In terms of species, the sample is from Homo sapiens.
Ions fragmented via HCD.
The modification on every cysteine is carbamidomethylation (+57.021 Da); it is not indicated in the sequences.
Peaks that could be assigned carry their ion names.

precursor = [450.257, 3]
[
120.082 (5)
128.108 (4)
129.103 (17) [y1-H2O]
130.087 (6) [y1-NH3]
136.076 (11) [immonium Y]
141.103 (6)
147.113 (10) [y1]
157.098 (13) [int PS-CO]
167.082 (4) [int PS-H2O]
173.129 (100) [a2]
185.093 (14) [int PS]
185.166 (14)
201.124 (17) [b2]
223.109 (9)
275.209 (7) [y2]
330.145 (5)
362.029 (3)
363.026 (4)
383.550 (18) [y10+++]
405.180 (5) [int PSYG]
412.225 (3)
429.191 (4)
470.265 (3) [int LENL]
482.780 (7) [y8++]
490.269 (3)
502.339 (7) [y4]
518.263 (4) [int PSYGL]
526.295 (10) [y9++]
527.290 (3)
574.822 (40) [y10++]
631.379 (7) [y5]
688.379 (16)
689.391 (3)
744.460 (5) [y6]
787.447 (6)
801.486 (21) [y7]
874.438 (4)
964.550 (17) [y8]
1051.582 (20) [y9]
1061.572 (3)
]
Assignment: SLPSYGLENLKK
Assignment confidence: 99%
PTMs: none
Molecular formula: C61H101N15O19
Monoisotopic mass: 1347.7398 Da
Share of listed intensity explained: 79%
Bonds covered: 9 of 11
Source protein: Follicle-stimulating hormone receptor (FSHR, P23945)
Protein's organism: Homo sapiens
Precursor neutral mass: 1347.749 Da